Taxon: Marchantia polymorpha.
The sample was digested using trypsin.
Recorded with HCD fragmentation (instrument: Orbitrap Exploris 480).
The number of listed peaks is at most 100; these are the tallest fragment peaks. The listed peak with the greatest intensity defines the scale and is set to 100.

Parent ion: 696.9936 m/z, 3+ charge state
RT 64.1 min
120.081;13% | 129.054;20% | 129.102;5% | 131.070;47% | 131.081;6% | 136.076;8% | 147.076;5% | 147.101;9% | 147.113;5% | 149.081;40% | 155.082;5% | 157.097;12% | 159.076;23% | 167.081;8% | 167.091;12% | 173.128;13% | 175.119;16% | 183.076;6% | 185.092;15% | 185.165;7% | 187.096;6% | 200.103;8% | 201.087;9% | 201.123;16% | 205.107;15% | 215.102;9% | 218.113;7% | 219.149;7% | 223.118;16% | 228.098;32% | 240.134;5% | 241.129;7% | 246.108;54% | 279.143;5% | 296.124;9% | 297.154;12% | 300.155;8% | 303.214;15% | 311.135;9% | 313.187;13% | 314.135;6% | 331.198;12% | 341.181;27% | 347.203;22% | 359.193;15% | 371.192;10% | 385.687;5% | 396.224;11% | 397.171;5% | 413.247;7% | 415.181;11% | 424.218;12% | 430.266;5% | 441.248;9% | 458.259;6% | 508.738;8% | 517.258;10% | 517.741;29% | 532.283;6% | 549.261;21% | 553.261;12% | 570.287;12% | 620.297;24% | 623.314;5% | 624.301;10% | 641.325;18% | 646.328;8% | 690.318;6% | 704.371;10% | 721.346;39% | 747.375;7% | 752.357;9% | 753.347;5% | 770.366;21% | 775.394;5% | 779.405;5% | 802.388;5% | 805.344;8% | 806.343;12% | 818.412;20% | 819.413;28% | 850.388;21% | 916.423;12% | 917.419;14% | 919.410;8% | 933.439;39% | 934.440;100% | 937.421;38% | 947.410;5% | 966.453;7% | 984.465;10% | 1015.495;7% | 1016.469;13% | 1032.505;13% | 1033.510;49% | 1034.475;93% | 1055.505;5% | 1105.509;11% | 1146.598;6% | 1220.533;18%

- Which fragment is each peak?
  {"y(1)": 175.119, "y(3)": 347.203, "y(5)": 549.261, "y(6)": 620.297, "y(7)": 721.346, "y(8)": 850.388, "y(9)": 937.421, "y(10)": 1034.475, "y(10)++": 517.741, "y(11)": 1105.509, "y(11)++": 553.261, "y(12)": 1220.533, "b(2)": 200.103, "b(5)": 441.248, "b(6)": 570.287, "b(7)": 641.325, "b(8)": 770.366, "b(10)": 984.465, "b(11)": 1055.505, "y(9)-H2O": 919.410, "y(10)-H2O": 1016.469, "y(10)-H2O++": 508.738, "b(2)-NH3": 183.076, "b(4)-NH3": 311.135, "b(5)-NH3": 424.218, "b(7)-H2O": 623.314, "b(7)-NH3": 624.301, "b(8)-H2O": 752.357, "b(8)-NH3": 753.347, "b(10)-H2O": 966.453, "a(5)": 413.247, "internal PSE-H2O": 296.124, "internal GIE": 300.155, "internal AAGI": 313.187, "internal PSE": 314.135, "internal AGIE": 371.192, "internal AEVD": 415.181}

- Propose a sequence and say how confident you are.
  {"QAAGIEAEVDAPSETASDATR": "confident, 99%"}

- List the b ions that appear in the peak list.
  b2, b5, b6, b7, b8, b10 and b11.